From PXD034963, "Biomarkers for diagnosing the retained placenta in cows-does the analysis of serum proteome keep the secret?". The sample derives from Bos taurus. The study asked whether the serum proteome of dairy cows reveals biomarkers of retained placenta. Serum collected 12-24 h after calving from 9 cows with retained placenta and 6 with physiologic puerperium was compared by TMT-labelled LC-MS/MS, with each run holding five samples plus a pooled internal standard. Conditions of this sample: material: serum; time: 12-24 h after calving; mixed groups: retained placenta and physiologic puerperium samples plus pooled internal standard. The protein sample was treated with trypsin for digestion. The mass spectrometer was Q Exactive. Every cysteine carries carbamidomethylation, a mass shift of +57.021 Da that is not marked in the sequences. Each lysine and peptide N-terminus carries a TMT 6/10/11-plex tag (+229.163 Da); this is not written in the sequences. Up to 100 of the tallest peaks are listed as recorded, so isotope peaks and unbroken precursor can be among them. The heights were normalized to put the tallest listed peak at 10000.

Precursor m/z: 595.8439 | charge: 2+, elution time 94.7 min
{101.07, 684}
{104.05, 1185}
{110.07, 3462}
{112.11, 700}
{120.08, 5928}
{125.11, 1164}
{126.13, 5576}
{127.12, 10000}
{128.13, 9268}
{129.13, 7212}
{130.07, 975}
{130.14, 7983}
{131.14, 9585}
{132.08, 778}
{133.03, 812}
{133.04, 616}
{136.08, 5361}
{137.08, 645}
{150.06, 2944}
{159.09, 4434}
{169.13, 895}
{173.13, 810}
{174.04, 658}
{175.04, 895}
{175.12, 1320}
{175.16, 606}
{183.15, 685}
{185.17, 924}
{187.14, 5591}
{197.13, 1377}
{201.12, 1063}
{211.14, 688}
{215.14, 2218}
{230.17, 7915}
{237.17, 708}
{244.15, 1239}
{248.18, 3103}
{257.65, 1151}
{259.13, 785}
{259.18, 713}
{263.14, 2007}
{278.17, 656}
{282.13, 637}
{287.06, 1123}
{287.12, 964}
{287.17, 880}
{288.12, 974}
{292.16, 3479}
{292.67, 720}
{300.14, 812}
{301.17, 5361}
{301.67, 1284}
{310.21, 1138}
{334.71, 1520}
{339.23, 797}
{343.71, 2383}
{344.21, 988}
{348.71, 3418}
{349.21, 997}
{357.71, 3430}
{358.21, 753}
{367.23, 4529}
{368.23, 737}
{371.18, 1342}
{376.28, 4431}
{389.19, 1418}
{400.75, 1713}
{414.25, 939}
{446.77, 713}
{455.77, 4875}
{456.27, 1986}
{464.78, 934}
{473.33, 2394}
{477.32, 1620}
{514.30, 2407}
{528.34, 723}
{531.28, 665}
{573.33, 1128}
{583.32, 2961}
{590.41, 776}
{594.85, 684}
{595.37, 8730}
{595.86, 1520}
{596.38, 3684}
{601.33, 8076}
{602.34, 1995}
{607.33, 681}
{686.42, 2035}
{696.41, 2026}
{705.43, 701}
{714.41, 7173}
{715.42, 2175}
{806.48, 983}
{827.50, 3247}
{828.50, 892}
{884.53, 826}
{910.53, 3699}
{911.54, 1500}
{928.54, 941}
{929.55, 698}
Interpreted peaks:
- 127.12: tag reporter
- 131.14: tag reporter
- 128.13: tag reporter
- 601.33: b3
- 130.14: tag reporter
- 230.17: whole tag
- 129.13: tag reporter
- 714.41: b4
- 120.08: immonium F
- 187.14: int. LT-CO
- 126.13: tag reporter
- 455.77: b6-H2O++
- 367.23: b1
- 910.53: b6-H2O
- 110.07: immonium H
- 357.71: b4++
- 348.71: b4-H2O++
- 827.50: b5
- 583.32: b3-H2O
- 150.06: y1
- 514.30: b2
- 215.14: int. LT
- 715.42: b4 13C
- 686.42: a4
- 696.41: b4-H2O
- 263.14: y2
- 602.34: b3 13C
- 456.27: b6-H2O++ 13C
- 911.54: b6-H2O 13C
- 197.13: int. LT-H2O
- 104.05: immonium M
- 573.33: a3
- 201.12: int. SL
- 349.21: b4-H2O++ 13C
- 928.54: b6
- 414.25: b5++
- 464.78: b6++
- 828.50: b5 13C
- 173.13: int. SL-CO
- 339.23: a1
- 358.21: b4++ 13C
- 368.23: b1 13C
- 929.55: b6 13C
Candidate: HFSLLTIM
Confidence: 99%
PTMs: only the fixed ones
Monoisotopic mass: 1189.6732 Da
Intensity explained: 63%
Bonds covered: 7 of 7
Termini: one end was not made by the enzyme
Order taken from the database: none